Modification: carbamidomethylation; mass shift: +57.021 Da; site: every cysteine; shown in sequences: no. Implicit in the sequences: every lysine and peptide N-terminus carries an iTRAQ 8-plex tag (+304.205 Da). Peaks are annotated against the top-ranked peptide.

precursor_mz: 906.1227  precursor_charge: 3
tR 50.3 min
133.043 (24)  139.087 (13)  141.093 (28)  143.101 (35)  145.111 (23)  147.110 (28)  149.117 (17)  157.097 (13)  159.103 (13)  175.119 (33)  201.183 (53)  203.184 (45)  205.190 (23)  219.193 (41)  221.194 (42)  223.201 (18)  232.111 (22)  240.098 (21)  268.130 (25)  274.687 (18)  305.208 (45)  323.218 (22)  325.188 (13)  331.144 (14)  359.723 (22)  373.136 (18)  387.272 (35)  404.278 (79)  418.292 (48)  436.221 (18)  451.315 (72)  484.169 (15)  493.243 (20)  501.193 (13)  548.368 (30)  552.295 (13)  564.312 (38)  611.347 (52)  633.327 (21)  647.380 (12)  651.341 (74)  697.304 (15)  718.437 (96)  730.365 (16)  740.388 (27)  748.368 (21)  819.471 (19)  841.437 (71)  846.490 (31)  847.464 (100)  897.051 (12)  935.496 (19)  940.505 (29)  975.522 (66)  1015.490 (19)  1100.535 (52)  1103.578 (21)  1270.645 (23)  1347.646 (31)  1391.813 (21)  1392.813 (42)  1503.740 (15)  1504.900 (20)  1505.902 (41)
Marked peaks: {"451.315": "y1", "611.347": "y2", "740.388": "y3", "841.437": "y4", "940.505": "y5", "1100.535": "y6", "1270.645": "y8", "404.278": "b1", "564.312": "b2", "651.341": "b3", "847.464": "b5", "975.522": "b6", "1103.578": "b7", "1347.646": "b9", "1503.740": "b11", "633.327": "b3-H2O", "819.471": "a5", "325.188": "int. PVQ", "331.144": "int. GIC", "373.136": "int. QED", "501.193": "int. QQED", "133.043": "imm(C(cam))"}
Peptide call: VCSPVQQEDVGICVTECK
Match probability: 99%
Chemical formula: C99[13C]14H190N30[15N]2O38S3 | Theoretical neutral mass: 2715.3491 Da | Precursor mass error: -1.1 ppm | Explained intensity: 43% | Cleavages seen: 15 of 17 | Observed mass: 2715.346 Da

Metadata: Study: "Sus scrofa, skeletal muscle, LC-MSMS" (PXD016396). Sample species: Sus scrofa domesticus. Recorded for this sample: run type: fraction series; strain: Duroc x Landrace x Large White crossbred; material: longissimus dorsi skeletal muscle; multiplexed diets: control (1.31% lysine), lysine deficiency (0.83% lysine), lysine rescue, pooled reference; fraction: 10. Digestion protease: trypsin. For these measurements the instrument was Orbitrap Fusion and fragmentation was done by HCD.